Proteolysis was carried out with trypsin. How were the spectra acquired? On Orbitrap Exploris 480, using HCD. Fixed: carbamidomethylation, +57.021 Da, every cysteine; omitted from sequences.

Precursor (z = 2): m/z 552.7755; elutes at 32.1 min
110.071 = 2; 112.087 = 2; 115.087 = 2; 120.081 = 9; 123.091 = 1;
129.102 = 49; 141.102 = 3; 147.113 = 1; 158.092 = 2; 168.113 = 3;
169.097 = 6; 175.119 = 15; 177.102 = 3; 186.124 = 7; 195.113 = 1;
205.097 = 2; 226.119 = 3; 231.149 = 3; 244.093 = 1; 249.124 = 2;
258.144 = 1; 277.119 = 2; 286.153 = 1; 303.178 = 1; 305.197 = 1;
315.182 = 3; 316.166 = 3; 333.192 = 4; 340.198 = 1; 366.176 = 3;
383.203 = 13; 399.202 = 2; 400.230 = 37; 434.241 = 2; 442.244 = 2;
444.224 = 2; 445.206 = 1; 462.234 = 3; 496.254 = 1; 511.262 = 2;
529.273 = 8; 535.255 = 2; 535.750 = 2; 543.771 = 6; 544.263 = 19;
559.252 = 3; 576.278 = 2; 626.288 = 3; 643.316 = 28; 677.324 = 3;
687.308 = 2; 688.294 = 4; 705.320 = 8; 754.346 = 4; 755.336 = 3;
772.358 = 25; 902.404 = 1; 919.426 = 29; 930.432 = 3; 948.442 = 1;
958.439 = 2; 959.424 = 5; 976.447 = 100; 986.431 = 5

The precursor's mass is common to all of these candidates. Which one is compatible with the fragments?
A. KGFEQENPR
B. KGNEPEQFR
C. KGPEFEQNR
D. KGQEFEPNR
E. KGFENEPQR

Candidate E: KGFENEPQR.

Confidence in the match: 0.99
Ions assigned: imm. R-17 = 112.087; imm. F = 120.081; y1-17 = 158.092; b2-18 = 168.113; b2-17 = 169.097; y1 = 175.119; int(GF-28) = 177.102; b2 = 186.124; int(GF) = 205.097; int(PQ) = 226.119; int(EN) = 244.093; int(FE-28) = 249.124; int(FE) = 277.119; y2-17 = 286.153; y2 = 303.178; a3 = 305.197; b3-18 = 315.182; b3-17 = 316.166; b3 = 333.192; y3-17 = 383.203; y3 = 400.230; a4 = 434.241; b4-18 = 444.224; b4-17 = 445.206; b4 = 462.234; y4-18 = 511.262; y4 = 529.273; parent-18^2 = 543.771; parent-17^2 = 544.263; b5-17 = 559.252; b5 = 576.278; y5-17 = 626.288; y5 = 643.316; a6 = 677.324; b6-18 = 687.308; b6-17 = 688.294; b6 = 705.320; y6-18 = 754.346; y6-17 = 755.336; y6 = 772.358; y7-17 = 902.404; y7 = 919.426; b8 = 930.432; y8-18 = 958.439; y8-17 = 959.424; y8 = 976.447